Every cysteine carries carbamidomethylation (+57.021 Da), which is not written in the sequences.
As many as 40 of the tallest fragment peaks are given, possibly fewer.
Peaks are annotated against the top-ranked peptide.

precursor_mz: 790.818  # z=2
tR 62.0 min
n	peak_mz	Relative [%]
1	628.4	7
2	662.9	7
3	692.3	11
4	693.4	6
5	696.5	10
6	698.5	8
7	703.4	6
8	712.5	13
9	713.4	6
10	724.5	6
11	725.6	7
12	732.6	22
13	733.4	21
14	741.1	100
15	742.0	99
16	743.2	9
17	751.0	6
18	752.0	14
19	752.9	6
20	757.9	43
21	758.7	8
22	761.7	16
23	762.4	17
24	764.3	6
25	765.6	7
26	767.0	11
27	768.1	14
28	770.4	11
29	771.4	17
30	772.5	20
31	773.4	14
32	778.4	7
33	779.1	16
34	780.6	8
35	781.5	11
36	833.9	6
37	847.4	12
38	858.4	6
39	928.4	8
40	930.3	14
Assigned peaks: 762.4 y_13²⁺, 778.4 y_7
Putative IDs:
1) GGLYNS(+79.97)MDSLDSNK, probability 45%
2) GGLYNSMDS(+79.97)LDSNK, probability 25%
3) GGLYNSMDSLDS(+79.97)NK, probability 15%
These differ only in where the modification sits.
From protein: Disks large-associated protein 2 (Dlgap2, Q8BJ42)
Location: 662-675
Taxon: Mus musculus
Measured neutral mass: 1579.621 Da

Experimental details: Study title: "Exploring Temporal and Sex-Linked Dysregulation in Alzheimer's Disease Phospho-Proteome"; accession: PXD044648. Source organism: Mus musculus. Experimental condition: material: hippocampus; time: 9 months of age; extract: TiO2-enriched phosphopeptides. The proteins had been digested by trypsin. MS instrument: LTQ Orbitrap Elite | fragmentation: CID. MS2 resolution: low (0.5 m/z tolerance).